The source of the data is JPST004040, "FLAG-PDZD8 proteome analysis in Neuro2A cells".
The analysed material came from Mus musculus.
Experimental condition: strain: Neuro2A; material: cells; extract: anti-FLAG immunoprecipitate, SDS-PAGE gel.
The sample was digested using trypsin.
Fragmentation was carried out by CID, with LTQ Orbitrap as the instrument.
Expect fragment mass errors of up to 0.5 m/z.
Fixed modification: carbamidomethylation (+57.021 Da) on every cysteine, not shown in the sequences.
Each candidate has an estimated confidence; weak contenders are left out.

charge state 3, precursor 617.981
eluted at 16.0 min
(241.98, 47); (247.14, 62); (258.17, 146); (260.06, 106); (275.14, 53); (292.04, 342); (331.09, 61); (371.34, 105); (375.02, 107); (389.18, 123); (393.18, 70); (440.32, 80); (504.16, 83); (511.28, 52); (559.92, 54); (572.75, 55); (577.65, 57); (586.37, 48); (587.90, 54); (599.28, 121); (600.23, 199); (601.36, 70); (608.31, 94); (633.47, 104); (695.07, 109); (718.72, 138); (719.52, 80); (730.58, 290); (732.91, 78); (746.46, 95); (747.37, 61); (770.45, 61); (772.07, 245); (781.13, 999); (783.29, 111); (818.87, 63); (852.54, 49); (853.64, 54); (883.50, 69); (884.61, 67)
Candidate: YKTAAENAEKIEDELK
Probability correct: 99%
PTMs: none; Elemental formula: C80H130N20O30; Calculated mass: 1850.9262 Da; Share of listed intensity explained: 57%; Backbone bonds with an ion: 9 of 15; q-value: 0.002; Organism: Mus musculus
Peak labels:
y2: 260.06
b2-17: 275.14
b2: 292.04
b3-18: 375.02
y3: 389.18
b3: 393.18
y4: 504.16
y5: 633.47
y12^2: 695.07
y13^2: 730.58
y6: 746.46
y14-18^2: 772.07
y14^2: 781.13
b15^2: 853.64